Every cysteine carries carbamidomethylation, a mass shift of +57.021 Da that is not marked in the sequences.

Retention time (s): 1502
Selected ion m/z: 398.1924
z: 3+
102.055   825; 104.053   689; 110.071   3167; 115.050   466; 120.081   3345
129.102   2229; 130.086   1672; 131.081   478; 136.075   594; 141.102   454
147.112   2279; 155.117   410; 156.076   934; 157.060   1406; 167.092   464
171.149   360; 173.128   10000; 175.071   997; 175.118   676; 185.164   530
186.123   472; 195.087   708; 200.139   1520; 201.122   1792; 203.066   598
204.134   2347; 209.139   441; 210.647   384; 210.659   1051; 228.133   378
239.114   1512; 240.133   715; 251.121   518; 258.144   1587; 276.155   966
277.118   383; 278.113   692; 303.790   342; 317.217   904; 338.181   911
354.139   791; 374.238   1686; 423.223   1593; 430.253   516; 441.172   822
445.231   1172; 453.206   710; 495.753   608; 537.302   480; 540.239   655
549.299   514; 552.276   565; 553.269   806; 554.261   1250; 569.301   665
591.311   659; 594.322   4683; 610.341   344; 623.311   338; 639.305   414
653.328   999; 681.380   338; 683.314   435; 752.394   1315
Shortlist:
- SDTHVVMFEK (prob. 99%)
Modified residues: none | Formula: C52H81N13O17S | Calculated monoisotopic mass: 1191.5594 Da | Precursor mass error: -3.4 ppm | Source protein: Neprilysin-like (LOC116290885, A0A6P8HBR9) | Residues: 224-233 | Residues the ladder does not order: none
Peak annotations: y1+ (147.112), y2+ (276.155), y3+ (423.223), y4+ (554.261), y5+ (653.328), y6+ (752.394), y7++ (445.231), y8++ (495.753), y9++ (553.269), b2+ (203.066), b4+ (441.172), b5+ (540.239), b6+ (639.305), y1-H2O+ (129.102), y1-NH3+ (130.086), y2-H2O+ (258.144), a2+ (175.071), int. THV (338.181), int. DTH (354.139), int. DTHV (453.206), Imm-E (102.055), Imm-M (104.053), Imm-H (110.071), Imm-F (120.081)

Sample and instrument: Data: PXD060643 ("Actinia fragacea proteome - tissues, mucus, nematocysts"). Taxon: Actinia fragacea. Digestion protease: trypsin. Data were collected with HCD fragmentation on Q Exactive HF.